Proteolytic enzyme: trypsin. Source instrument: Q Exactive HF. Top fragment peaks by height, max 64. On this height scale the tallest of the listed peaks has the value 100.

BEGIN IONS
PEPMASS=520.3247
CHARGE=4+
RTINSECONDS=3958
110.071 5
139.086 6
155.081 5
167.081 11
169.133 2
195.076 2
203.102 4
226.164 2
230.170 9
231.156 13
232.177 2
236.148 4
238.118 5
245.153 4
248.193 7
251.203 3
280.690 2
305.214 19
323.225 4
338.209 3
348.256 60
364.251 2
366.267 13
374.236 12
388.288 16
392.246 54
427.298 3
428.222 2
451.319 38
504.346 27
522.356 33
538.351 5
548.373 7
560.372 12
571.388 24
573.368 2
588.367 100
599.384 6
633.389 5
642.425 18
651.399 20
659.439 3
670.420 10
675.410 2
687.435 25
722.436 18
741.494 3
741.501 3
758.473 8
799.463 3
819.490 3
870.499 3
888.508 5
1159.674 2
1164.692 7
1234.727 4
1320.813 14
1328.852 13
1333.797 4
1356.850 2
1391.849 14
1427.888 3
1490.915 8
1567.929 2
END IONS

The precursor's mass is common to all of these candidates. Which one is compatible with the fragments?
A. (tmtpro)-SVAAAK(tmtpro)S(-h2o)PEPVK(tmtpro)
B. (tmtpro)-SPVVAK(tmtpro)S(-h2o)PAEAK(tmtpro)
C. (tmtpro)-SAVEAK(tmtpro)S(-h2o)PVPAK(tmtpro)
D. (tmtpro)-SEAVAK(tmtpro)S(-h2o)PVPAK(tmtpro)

B fits best. Ion types: b and y; matched: 4 for A, 16 for B, 4 for C and 4 for D.

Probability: 0.90
Fragment ions: y(1) 451.319; y(1)++ 226.164; y(2) 522.356; y(3) 651.399; y(4) 722.436; y(5) 819.490; y(6) 888.508; y(7) 1320.813; y(8) 1391.849; y(9) 1490.915; b(1) 392.246; b(3) 588.367; b(4) 687.435; b(5) 758.473; b(8) 1356.850; b(9) 1427.888; y(2)-H2O 504.346; y(3)-H2O 633.389; y(6)-H2O 870.499; b(8)-NH3++ 670.420; a(1) 364.251; a(3) 560.372; a(4) 659.439; a(8) 1328.852; internal S(-h2o)P-CO 139.086; internal S(-h2o)P 167.081; internal S(-h2o)PA 238.118; internal AK(tmtpro)S(-h2o) 573.368; internal K(tmtpro)S(-h2o)P 599.384; tag ion 305.214